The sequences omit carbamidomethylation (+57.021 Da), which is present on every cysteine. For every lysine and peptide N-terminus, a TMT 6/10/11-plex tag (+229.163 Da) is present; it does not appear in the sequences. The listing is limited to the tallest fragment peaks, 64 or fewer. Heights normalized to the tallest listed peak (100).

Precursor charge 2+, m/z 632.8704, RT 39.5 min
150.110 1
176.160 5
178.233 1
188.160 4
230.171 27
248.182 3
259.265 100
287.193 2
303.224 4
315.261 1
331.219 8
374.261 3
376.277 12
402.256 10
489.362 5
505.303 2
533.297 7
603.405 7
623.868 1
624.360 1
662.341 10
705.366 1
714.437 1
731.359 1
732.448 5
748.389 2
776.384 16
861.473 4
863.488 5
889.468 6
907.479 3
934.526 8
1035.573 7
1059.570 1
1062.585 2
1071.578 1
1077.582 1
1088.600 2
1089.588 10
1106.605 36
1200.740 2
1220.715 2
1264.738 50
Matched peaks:
* 376.277 = y1
* 489.362 = y2
* 603.405 = y3
* 732.448 = y4
* 863.488 = y5
* 934.526 = y6
* 331.219 = b1
* 402.256 = b2
* 533.297 = b3
* 662.341 = b4
* 776.384 = b5
* 889.468 = b6
* 714.437 = y4-H2O
* 303.224 = a1
* 374.261 = a2
* 505.303 = a3
* 748.389 = a5
* 861.473 = a6
* 623.868 = prec-H2O++
* 624.360 = prec-NH3++
* 1264.738 = prec
* 230.171 = tag ion
Leading candidate: TAMENLK
Estimated probability: 99%
Modifications: only the fixed ones | Formula: C49[13C]8H99N11[15N]2O16S | Calculated mass: 1263.7263 Da | Error: -0.0 ppm | Explained intensity: 51% | Bond coverage: 6 of 6 | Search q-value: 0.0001 | Taxon: Bacillus subtilis | Residues the ladder does not order: none

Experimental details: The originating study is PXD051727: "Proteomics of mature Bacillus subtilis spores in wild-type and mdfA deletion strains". organism=Bacillus subtilis PY79. Experimental condition: strain: PY79; material: mature spores; extract: high pH reversed-phase peptide fraction; fraction: 4. The protein sample was treated with trypsin for digestion. Data were collected on Orbitrap Fusion.